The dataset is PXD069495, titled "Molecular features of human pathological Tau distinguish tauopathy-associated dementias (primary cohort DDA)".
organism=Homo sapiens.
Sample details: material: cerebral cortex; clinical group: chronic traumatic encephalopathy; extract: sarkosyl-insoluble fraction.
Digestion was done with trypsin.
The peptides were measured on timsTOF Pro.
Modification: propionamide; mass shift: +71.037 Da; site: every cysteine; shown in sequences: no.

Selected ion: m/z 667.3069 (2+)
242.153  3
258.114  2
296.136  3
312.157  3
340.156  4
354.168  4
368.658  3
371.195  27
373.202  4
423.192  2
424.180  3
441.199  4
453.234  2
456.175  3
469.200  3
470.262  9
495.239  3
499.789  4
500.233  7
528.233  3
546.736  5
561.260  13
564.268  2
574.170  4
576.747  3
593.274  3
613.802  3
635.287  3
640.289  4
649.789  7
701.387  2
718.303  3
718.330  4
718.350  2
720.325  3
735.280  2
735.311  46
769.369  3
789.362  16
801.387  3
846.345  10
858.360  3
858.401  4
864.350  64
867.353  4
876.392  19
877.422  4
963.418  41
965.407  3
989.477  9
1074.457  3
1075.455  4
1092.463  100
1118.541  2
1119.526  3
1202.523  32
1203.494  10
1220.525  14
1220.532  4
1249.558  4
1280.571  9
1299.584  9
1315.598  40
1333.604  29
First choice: LQEVECEEQR
Confidence: confident, 99%
Calculated monoisotopic mass: 1332.5980 Da
Error: +0.9 ppm
Share of listed intensity explained: 64%
Protein: Sorting nexin-1 (SNX1, Q13596)
Protein positions: 313-322
Organism: Homo sapiens
Order not shown by the fragments: E7-R10
Peak assignments: 242.153 = b2; 354.168 = b3-NH3; 371.195 = b3; 453.234 = b4-NH3; 470.262 = b4; 546.736 = y8^2; 561.260 = y4; 735.311 = y5; 846.345 = y6-H2O; 864.350 = y6; 963.418 = y7; 1074.457 = y8-H2O; 1075.455 = y8-NH3; 1092.463 = y8; 1202.523 = y9-H2O; 1203.494 = y9-NH3; 1220.525 = y9; 1333.604 = precursor